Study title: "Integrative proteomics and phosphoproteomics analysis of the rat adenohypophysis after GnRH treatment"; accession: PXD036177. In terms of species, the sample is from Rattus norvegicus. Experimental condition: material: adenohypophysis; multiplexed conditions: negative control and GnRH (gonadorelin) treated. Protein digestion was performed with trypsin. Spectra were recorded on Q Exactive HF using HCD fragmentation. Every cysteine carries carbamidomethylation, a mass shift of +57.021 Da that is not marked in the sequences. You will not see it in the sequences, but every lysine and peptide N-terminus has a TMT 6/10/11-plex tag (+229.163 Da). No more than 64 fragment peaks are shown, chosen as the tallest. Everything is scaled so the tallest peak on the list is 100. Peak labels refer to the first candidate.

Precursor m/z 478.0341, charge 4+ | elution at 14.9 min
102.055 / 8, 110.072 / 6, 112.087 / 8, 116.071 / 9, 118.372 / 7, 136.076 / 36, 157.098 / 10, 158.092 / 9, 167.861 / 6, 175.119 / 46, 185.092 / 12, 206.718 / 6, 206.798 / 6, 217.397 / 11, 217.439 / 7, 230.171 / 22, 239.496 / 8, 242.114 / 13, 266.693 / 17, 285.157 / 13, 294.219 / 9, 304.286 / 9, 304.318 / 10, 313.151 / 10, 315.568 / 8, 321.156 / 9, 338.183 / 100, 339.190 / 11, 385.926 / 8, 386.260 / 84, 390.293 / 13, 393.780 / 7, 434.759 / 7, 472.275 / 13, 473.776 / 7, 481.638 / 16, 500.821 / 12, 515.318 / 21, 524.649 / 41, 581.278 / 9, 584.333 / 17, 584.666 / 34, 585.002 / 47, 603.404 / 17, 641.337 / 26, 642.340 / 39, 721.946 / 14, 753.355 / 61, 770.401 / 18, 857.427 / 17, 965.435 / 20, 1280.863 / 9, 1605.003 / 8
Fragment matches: immonium E at 102.055; immonium R-NH3 at 112.087; immonium Y at 136.076; y(1)-NH3 at 158.092; y(1) at 175.119; whole tag at 230.171; y(8)⁴⁺ at 242.114; b(1)²⁺ at 294.219; b(2)³⁺ at 315.568; y(2)-NH3 at 321.156; y(2) at 338.183; b(4)³⁺ at 386.260; prec-NH3⁴⁺ at 473.776; b(7)³⁺ at 481.638; b(8)³⁺ at 524.649; y(4) at 581.278; b(7)²⁺ at 721.946; y(6) at 753.355; y(8) at 965.435
Ranked matches:
1. KKPDTANEYR, high
PTMs: only the fixed ones
Molecular formula: C76[13C]12H144N19[15N]3O24
Theoretical neutral mass: 1908.1037 Da
Error: +1.9 ppm
Explained intensity: 52%
Protein match: Zinc finger protein 37 (Zfp37, O88553)
Residues: 164-173
Taxon: Rattus norvegicus
Residues the ladder does not order: P3-D4, T5-A6